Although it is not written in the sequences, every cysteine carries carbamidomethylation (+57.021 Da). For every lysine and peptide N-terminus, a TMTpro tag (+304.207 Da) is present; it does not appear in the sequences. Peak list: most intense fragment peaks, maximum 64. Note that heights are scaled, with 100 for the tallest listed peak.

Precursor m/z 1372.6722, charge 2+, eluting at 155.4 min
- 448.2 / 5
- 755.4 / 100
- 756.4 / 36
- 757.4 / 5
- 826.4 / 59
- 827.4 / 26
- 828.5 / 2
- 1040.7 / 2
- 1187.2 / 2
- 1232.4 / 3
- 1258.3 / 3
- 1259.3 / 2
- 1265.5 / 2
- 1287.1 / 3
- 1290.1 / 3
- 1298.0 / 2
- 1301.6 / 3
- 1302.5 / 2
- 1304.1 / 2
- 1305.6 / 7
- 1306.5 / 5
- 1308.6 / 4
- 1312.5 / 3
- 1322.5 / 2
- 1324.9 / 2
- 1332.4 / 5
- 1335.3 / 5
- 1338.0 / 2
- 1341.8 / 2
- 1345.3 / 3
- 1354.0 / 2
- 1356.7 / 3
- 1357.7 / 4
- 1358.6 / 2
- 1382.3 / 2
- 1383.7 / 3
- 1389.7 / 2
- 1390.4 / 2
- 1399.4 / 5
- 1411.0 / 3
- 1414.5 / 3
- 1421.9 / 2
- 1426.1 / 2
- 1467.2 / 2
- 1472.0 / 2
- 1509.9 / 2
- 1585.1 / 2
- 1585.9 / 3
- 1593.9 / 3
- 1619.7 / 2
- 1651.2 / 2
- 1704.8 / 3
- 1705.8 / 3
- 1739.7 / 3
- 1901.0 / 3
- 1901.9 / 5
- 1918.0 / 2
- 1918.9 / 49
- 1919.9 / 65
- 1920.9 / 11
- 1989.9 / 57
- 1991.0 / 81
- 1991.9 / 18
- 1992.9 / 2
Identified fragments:
y5: 448.2
y8: 755.4
y9: 826.4
y11: 1040.7
b11: 1704.8
b13: 1918.9
b14: 1989.9
b13-H2O: 1901.0
b13-NH3: 1901.9
y8 iso1: 756.4
y9 iso1: 827.4
b11 iso1: 1705.8
b13 iso1: 1919.9
b14 iso1: 1991.0
Rank 1: MEDLMQVYDQFTLAPPLPSASS (90%)
Formula: C116[13C]7H191N25[15N]2O39S2
Calculated monoisotopic mass: 2743.3409 Da
Share of listed intensity explained: 75%
Cleavages seen: 4 of 21
Measured neutral mass: 2743.330 Da
Residues whose order the peaks leave open: M1-F11, T12-L13, P15-L17, P18-S22

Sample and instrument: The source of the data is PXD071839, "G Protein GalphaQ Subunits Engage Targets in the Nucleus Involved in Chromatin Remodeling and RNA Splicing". The sample analysed here came from Homo sapiens. Experimental condition: strain: HEK293A; material: cells; extract: streptavidin pulldown of biotinylated proteins; multiplexed conditions: Galphaq(Q209L)-TurboID, Galphaq(wild type)-TurboID, TurboID-CaaX control. Proteins were proteolysed with trypsin. Mass spectrometer Orbitrap Fusion, fragmentation CID. Expect fragment mass errors of up to 0.5 m/z.